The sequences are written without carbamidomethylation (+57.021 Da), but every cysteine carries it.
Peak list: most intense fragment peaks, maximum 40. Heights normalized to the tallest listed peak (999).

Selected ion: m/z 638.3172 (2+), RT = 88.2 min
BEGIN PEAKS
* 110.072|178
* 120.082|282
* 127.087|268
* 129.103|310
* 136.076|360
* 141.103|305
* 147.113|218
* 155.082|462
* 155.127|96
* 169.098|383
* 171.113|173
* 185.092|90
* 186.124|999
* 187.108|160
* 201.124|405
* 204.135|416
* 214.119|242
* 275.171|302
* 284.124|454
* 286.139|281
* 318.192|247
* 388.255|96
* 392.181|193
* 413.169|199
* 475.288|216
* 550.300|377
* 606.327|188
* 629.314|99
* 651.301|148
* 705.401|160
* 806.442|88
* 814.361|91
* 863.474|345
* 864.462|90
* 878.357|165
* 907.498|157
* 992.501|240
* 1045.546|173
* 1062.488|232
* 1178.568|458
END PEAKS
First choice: PGEEGTVMSLAGK - high
Modifications: none
Chemical formula: C53H90N14O20S
Calculated mass: 1274.6177 Da
Matched intensity: 59%
Species: Homo sapiens
Observed mass: 1274.620 Da
Residues the ladder does not order: none
Fragment assignments:
BEGIN PEAKS
* 110.072|178 = ?
* 120.082|282 = ?
* 127.087|268 = a2
* 129.103|310 = y1-H2O
* 136.076|360 = ?
* 141.103|305 = ?
* 147.113|218 = y1
* 155.082|462 = b2
* 155.127|96 = ?
* 169.098|383 = ?
* 171.113|173 = ?
* 185.092|90 = ?
* 186.124|999 = y2-H2O
* 187.108|160 = y2-NH3
* 201.124|405 = int. TV
* 204.135|416 = y2
* 214.119|242 = ?
* 275.171|302 = y3
* 284.124|454 = b3
* 286.139|281 = ?
* 318.192|247 = ?
* 388.255|96 = y4
* 392.181|193 = ?
* 413.169|199 = b4
* 475.288|216 = y5
* 550.300|377 = ?
* 606.327|188 = y6
* 629.314|99 = precursor-H2O²⁺
* 651.301|148 = ?
* 705.401|160 = y7
* 806.442|88 = y8
* 814.361|91 = ?
* 863.474|345 = y9
* 864.462|90 = ?
* 878.357|165 = ?
* 907.498|157 = ?
* 992.501|240 = y10
* 1045.546|173 = ?
* 1062.488|232 = ?
* 1178.568|458 = y12
END PEAKS

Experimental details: Taxonomy: Homo sapiens. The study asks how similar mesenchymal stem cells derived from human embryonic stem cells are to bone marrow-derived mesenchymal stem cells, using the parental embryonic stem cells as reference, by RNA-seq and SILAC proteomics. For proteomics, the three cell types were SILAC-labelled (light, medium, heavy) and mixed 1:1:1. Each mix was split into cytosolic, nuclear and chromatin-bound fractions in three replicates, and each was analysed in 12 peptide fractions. The sample: material: cultured cells; method: SILAC triplex (light, medium, heavy), Q Exactive HCD DDA; mixed cell types: embryonic stem cells, embryonic stem cell-derived MSC, bone marrow-derived MSC; extract: chromatin-bound protein fraction; fraction: 1. Proteins were subjected to digestion with trypsin. The experiment used HCD for fragmentation.